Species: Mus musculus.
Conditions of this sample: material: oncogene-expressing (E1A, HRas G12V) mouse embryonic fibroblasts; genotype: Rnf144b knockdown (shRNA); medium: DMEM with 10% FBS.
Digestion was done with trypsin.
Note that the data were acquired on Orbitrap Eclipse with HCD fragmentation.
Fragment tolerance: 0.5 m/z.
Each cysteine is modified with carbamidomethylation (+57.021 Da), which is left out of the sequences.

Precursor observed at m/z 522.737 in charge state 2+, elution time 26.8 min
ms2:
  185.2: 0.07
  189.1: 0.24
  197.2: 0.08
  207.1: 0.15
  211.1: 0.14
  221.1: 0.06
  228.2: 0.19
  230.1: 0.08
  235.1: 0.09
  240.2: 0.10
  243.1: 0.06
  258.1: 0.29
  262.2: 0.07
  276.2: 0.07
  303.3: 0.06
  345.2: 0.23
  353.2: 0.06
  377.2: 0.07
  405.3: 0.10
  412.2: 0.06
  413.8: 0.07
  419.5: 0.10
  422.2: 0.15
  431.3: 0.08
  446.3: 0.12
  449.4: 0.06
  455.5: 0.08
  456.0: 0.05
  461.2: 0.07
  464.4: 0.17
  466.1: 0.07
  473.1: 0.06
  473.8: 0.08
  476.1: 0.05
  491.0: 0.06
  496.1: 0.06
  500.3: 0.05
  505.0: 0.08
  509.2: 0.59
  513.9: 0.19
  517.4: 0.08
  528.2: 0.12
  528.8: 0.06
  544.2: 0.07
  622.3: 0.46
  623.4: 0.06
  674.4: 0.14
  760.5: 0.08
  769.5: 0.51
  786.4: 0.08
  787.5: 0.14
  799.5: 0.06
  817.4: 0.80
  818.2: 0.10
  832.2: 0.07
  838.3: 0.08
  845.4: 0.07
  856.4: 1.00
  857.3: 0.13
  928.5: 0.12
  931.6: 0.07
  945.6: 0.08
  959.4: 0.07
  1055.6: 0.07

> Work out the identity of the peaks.
y2 +DK at 262.2, y3 +C at 422.2, y4 +S at 509.2, y5 +I at 622.3, y6 +F at 769.5, y7 +S at 856.4, b2 +ST at 189.1, b3 +S at 276.2, y7-H2O at 838.3, b3-H2O at 258.1, precursor-H2O++ at 513.9, y7 iso1 at 857.3

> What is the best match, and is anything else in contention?
STSFISCDK (very strong)